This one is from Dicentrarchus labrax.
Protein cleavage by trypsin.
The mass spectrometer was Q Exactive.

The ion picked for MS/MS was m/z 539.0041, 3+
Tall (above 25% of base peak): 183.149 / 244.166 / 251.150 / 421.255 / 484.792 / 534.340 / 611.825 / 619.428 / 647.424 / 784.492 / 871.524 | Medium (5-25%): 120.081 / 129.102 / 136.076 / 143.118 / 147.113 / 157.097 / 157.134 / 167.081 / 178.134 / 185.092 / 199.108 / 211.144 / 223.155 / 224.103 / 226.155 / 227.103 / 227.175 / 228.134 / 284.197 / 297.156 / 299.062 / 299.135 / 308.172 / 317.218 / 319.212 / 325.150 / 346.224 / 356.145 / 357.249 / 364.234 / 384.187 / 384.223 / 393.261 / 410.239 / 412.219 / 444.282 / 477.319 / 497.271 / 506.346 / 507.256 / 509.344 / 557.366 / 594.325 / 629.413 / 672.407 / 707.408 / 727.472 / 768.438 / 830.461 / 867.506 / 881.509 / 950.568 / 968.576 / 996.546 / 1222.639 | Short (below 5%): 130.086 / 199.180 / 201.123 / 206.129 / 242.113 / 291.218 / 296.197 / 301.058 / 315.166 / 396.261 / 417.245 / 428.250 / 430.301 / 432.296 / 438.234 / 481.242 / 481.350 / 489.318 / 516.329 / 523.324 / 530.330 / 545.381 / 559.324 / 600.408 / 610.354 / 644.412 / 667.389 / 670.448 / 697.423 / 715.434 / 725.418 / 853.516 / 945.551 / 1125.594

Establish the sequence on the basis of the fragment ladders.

Precursor m/z 539.0041, charge 3+, neutral mass 1613.990 Da.

y series | from C-terminus | start H2O + H+ (19.018):
y1 147.113: +128.095 = K
y2 244.166: +97.053 = P
y3 357.249: +113.083 = L/I
y4 444.282: +87.033 = S
y5 557.366: +113.084 = L/I
y6 670.448: +113.082 = L/I
y7 727.472: +57.024 = G
y8 784.492: +57.020 = G
y9 871.524: +87.032 = S
y10 968.576: +97.052 = P
Beyond the last y ion, up to the whole peptide (MH+): 646.42 = unidentified residues

b series, N-terminal residue first, counted from a proton (1.007):
b2 251.150: +250.143 = a gap (could be H + L/I, in either order)
b3 364.234: +113.084 = L/I
b4 477.319: +113.085 = L/I
b5 534.340: +57.021 = G
b6 647.424: +113.084 = L/I
b 945.551: +298.127 = unidentified residues

What the steps support is [250.143 Da]LLGLPSGGLLSLPK; they leave the rest open. I and L are not distinguished.

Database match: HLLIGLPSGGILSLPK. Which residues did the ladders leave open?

The gap of 250.143 is HL, calculated 250.143.
The whole peptide comes to 1613.987 Da, against 1613.990 measured.

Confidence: 0.99
Ion assignments: 534.340 is b5 | 244.166 is y2 | 647.424 is b6 | 251.150 is b2 | 871.524 is y9 | 784.492 is y8 | 484.792 is y10²⁺ | 183.149 is LP-CO internal | 619.428 is a6 | 364.234 is b3 | 557.366 is y5 | 223.155 is a2 | 506.346 is a5 | 157.097 is PS-CO internal | 147.113 is y1 | 444.282 is y4 | 346.224 is b3-H2O | 185.092 is PS internal | 968.576 is y10 | 129.102 is y1-H2O | 226.155 is y2-H2O | 211.144 is LP internal | 357.249 is y3 | 477.319 is b4 | 950.568 is y10-H2O | 224.103 is PSG-H2O internal | 412.219 is PSGGI internal | 284.197 is LIG internal | 727.472 is y7 | 299.135 is PSGG internal | 629.413 is b6-H2O | 167.081 is PS-H2O internal | 227.175 is LL internal | 228.134 is GGI internal | 945.551 is b10 | 670.448 is y6 | 516.329 is b5-H2O | 853.516 is y9-H2O | 199.180 is LL-CO internal | 315.166 is SGGI internal | 130.086 is y1-NH3 | 201.123 is LS internal | 242.113 is PSG internal